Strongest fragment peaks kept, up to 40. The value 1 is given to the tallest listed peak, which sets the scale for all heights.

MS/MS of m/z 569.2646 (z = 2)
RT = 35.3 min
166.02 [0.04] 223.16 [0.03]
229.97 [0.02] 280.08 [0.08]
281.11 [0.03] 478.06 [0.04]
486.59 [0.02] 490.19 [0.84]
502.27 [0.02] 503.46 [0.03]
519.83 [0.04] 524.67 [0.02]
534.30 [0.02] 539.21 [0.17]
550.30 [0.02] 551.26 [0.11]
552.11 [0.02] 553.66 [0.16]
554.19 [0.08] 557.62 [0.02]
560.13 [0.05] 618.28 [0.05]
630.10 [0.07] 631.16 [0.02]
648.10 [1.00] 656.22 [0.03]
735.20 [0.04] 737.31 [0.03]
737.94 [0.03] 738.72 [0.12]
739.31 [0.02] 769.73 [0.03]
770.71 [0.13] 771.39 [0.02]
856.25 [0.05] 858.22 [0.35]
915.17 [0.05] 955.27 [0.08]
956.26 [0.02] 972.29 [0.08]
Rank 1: EQFDQPIGGF
Assignment confidence: 99%
Formula: C52H72N12O17
Monoisotopic mass: 1136.5138 Da
Mass error: +0.7 ppm
Bonds covered: 5 of 9
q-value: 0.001
Annotation: 166.02 (y1+); 223.16 (y2+); 280.08 (y3+); 490.19 (y5+); 618.28 (y6+); 648.10 (b5+); 858.22 (b7+); 915.17 (b8+); 972.29 (b9+); 502.27 (b4-H2O+); 630.10 (b5-H2O+); 955.27 (b9-NH3+); 229.97 (a2+); 560.13 (p-H2O++); 956.26 (b9-NH3+ isotope)

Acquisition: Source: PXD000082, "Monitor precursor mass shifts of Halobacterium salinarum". Species in the dataset: Halobacterium salinarum and Homo sapiens. The study monitors systematic precursor mass shifts in high-resolution LC-MS/MS proteomics data, using tryptic digests of Halobacterium salinarum NRC-1 lysates, including a gas vesicle-depleted lysate, and human lung adenocarcinoma cell line lysates. This run is a gas vesicle-depleted lysate of H. salinarum NRC-1. Cells lysed; gas vesicles removed by flotation and ultracentrifugation (GV-depleted lysate); proteins trypsin-digested, C18 spin-column cleanup; LC-MS/MS on LTQ-Orbitrap XL, SEQUEST search. Sample details: strain: NRC-1; material: gas vesicle-depleted cell lysate; medium: complex Halobacterium medium with trace metals (CM+). The sample was digested using trypsin. Fragmentation method: CID. Low-resolution MS/MS; allow 0.5 m/z on fragment masses.